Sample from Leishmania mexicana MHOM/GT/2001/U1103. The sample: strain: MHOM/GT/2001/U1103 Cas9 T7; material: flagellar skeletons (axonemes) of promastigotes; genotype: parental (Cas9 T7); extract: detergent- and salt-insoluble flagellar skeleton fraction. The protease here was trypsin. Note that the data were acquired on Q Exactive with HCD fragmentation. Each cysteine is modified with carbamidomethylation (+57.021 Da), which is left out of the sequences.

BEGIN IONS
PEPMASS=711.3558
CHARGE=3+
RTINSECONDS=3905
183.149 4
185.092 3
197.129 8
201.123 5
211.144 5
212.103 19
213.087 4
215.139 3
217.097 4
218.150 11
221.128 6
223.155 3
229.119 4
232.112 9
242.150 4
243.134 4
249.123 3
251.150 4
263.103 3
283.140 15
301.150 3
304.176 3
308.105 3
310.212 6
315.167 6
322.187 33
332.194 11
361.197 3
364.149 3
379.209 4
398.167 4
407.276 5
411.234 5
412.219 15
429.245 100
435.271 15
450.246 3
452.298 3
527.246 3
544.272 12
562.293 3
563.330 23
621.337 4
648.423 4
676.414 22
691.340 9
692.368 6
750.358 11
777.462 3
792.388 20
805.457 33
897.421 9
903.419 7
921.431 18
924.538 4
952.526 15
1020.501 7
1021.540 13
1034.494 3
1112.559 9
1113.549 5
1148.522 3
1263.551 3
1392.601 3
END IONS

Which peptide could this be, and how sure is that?
* LAHIQLEFCVETFDPNAK - 99%

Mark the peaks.
- 429.25: y4
- 805.46: b7
- 322.19: b3
- 563.33: b5
- 676.41: b6
- 792.39: y7
- 212.10: internal-PN
- 921.43: y8
- 952.53: b8
- 435.27: b4
- 283.14: internal-PNA
- 412.22: y4-NH3
- 544.27: y5
- 218.15: y2
- 332.19: y3
- 691.34: y6
- 897.42: y15-NH3^2
- 1112.56: b9
- 903.42: y8-H2O
- 1020.50: y9
- 315.17: y3-NH3
- 221.13: internal-TF-CO
- 407.28: a4
- 411.23: y4-H2O
- 201.12: y2-NH3
- 251.15: internal-HI
- 648.42: a6
- 242.15: internal-IQ
- 379.21: internal-HIQ
- 398.17: internal-DPNA
- 213.09: internal-DP
- 229.12: internal-VE
- 243.13: internal-LE
- 304.18: b3-H2O
- 249.12: internal-TF
- 223.16: internal-HI-CO
- 215.14: internal-LE-CO
- 308.11: internal-FC
- 777.46: a7
- 364.15: internal-TFD
- 450.25: internal-AHIQ
- 263.10: internal-FD
- 527.25: y5-NH3
- 185.09: internal-DP-CO

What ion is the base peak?
m/z: 429.245 | Ion: y4 | Description: the last 4 residues (PNAK), charge 1+

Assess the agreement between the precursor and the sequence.
The theoretical m/z is 711.3542, which gives an error of +2.2 ppm.